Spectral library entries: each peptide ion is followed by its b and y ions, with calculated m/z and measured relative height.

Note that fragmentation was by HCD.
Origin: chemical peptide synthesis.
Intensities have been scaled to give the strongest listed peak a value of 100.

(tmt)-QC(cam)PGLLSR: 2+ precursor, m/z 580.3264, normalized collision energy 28
m/z 175.119 (I=100) y1; m/z 262.151 (I=17) y2; m/z 358.229 (I=86) b1; m/z 375.235 (I=6) y3; m/z 488.319 (I=6) y4; m/z 518.259 (I=75) b2; m/z 642.393 (I=75) y6; m/z 672.334 (I=39) b4
m/z 785.418 (I=89) b5; m/z 802.424 (I=66) y7; m/z 898.502 (I=56) b6; m/z 985.534 (I=36) b7

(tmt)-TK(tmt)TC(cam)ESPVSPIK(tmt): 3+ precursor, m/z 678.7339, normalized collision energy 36
m/z 293.710 (I=15) y3 2+; m/z 331.218 (I=4) b1; m/z 337.226 (I=7) y4 2+; m/z 344.742 (I=3) b2 2+; m/z 376.276 (I=59) y1; m/z 395.265 (I=6) b3 2+; m/z 435.287 (I=5) y6 2+; m/z 475.281 (I=13) b4 2+
m/z 489.360 (I=18) y2; m/z 539.802 (I=62) b5 2+; m/z 583.318 (I=97) b6 2+; m/z 586.413 (I=100) y3; m/z 623.339 (I=5) y9 2+; m/z 631.844 (I=20) b7 2+; m/z 673.445 (I=93) y4; m/z 681.379 (I=58) b8 2+
m/z 688.476 (I=3) b2; m/z 724.895 (I=45) b9 2+; m/z 772.513 (I=16) y5; m/z 789.523 (I=3) b3; m/z 829.963 (I=3) b11 2+; m/z 852.492 (I=5) y11 2+; m/z 869.566 (I=41) y6; m/z 949.554 (I=2) b4
m/z 956.598 (I=15) y7; m/z 1078.597 (I=15) b5; m/z 1085.640 (I=3) y8; m/z 1165.629 (I=22) b6; m/z 1245.671 (I=4) y9; m/z 1346.719 (I=2) y10; m/z 1361.750 (I=10) b8; m/z 1448.782 (I=6) b9

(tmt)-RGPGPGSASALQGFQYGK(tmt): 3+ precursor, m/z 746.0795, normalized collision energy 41
m/z 376.224 (I=2) b6 2+; m/z 376.276 (I=36) y1; m/z 386.271 (I=12) b1; m/z 419.740 (I=14) b7 2+; m/z 433.297 (I=97) y2; m/z 443.293 (I=5) b2; m/z 455.259 (I=25) b8 2+; m/z 498.775 (I=100) b9 2+
m/z 534.293 (I=76) b10 2+; m/z 590.835 (I=30) b11 2+; m/z 596.361 (I=82) y3; m/z 597.367 (I=13) b4; m/z 654.865 (I=31) b12 2+; m/z 683.375 (I=28) b13 2+; m/z 724.419 (I=27) y4; m/z 756.910 (I=5) b14 2+
m/z 820.939 (I=3) b15 2+; m/z 838.473 (I=3) b7; m/z 871.488 (I=10) y5; m/z 909.510 (I=4) b8; m/z 928.509 (I=28) y6; m/z 996.542 (I=10) b9; m/z 1056.568 (I=5) y7; m/z 1067.579 (I=15) b10
m/z 1180.664 (I=10) b11; m/z 1365.744 (I=3) b13

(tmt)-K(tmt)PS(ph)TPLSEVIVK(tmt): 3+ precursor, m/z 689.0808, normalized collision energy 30
m/z 294.218 (I=100) b1 2+; m/z 294.718 (I=19) y3 2+; m/z 344.252 (I=3) y4 2+; m/z 376.276 (I=97) y1; m/z 426.243 (I=26) b3 2+; m/z 475.344 (I=90) y2; m/z 476.767 (I=23) b4 2+; m/z 557.358 (I=8) y8 2+
m/z 581.836 (I=26) b6 2+; m/z 587.428 (I=46) b1; m/z 588.428 (I=92) y3; m/z 625.352 (I=6) b7 2+; m/z 687.497 (I=49) y4; m/z 739.407 (I=53) b9 2+; m/z 739.907 (I=43) y11 2+; m/z 795.949 (I=27) b10 2+
m/z 816.539 (I=24) y5; m/z 845.483 (I=9) b11 2+; m/z 903.571 (I=30) y6; m/z 1113.708 (I=35) y8; m/z 1214.756 (I=16) y9

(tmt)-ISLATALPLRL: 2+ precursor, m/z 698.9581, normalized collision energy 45
m/z 132.102 (I=4) y1; m/z 288.203 (I=20) y2; m/z 343.254 (I=100) b1; m/z 430.286 (I=86) b2; m/z 498.340 (I=51) y4; m/z 543.370 (I=64) b3; m/z 614.407 (I=81) b4; m/z 682.461 (I=14) y6
m/z 715.455 (I=91) b5; m/z 783.509 (I=11) y7; m/z 786.492 (I=84) b6; m/z 854.546 (I=22) y8; m/z 899.576 (I=22) b7; m/z 967.630 (I=7) y9; m/z 1054.662 (I=38) y10; m/z 1109.713 (I=6) b9

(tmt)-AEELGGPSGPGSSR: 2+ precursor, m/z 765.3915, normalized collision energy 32
m/z 175.119 (I=39) y1; m/z 262.151 (I=9) y2; m/z 301.207 (I=54) b1; m/z 349.183 (I=4) y3; m/z 406.204 (I=3) y4; m/z 430.250 (I=62) b2; m/z 503.257 (I=20) y5; m/z 559.292 (I=100) b3
m/z 560.279 (I=30) y6; m/z 647.311 (I=4) y7; m/z 672.377 (I=62) b4; m/z 729.398 (I=46) b5; m/z 744.363 (I=49) y8; m/z 786.419 (I=63) b6; m/z 801.385 (I=31) y9; m/z 858.406 (I=75) y10
m/z 883.472 (I=4) b7; m/z 970.504 (I=31) b8; m/z 971.490 (I=64) y11; m/z 1027.526 (I=40) b9; m/z 1100.533 (I=37) y12; m/z 1181.600 (I=7) b11; m/z 1229.576 (I=34) y13; m/z 1268.632 (I=6) b12
m/z 1355.664 (I=15) b13

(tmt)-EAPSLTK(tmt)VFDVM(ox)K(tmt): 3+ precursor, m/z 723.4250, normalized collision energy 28
m/z 359.213 (I=51) b1; m/z 376.276 (I=22) y1; m/z 430.250 (I=48) b2; m/z 523.311 (I=3) y2; m/z 527.303 (I=3) b3; m/z 593.366 (I=34) b7 2+; m/z 614.335 (I=6) b4; m/z 622.380 (I=18) y3
m/z 642.900 (I=34) b8 2+; m/z 670.904 (I=3) y7 2+; m/z 716.434 (I=18) b9 2+; m/z 721.428 (I=2) y8 2+; m/z 727.419 (I=7) b5; m/z 737.406 (I=4) y4; m/z 773.948 (I=100) b10 2+; m/z 821.486 (I=12) y10 2+
m/z 823.482 (I=14) b11 2+; m/z 828.466 (I=6) b6; m/z 870.013 (I=12) y11 2+; m/z 884.475 (I=8) y5; m/z 897.000 (I=4) b12 2+; m/z 905.531 (I=7) y12 2+; m/z 983.543 (I=5) y6; m/z 1546.888 (I=4) b10
m/z 1645.957 (I=2) b11; m/z 1792.992 (I=3) b12

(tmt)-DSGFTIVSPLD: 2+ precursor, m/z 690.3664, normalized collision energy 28
m/z 247.129 (I=10) y2; m/z 344.182 (I=100) y3; m/z 431.214 (I=46) y4; m/z 432.229 (I=3) b2; m/z 636.319 (I=6) b4; m/z 737.367 (I=25) b5; m/z 850.451 (I=39) b6; m/z 949.519 (I=65) b7
m/z 1035.536 (I=3) y10; m/z 1036.551 (I=93) b8

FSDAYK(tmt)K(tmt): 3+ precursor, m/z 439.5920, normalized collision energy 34
m/z 235.108 (I=10) b2; m/z 350.135 (I=6) b3; m/z 367.270 (I=24) y2 2+; m/z 376.276 (I=20) y1; m/z 448.802 (I=37) y3 2+; m/z 484.321 (I=67) y4 2+; m/z 541.834 (I=86) y5 2+; m/z 585.350 (I=100) y6 2+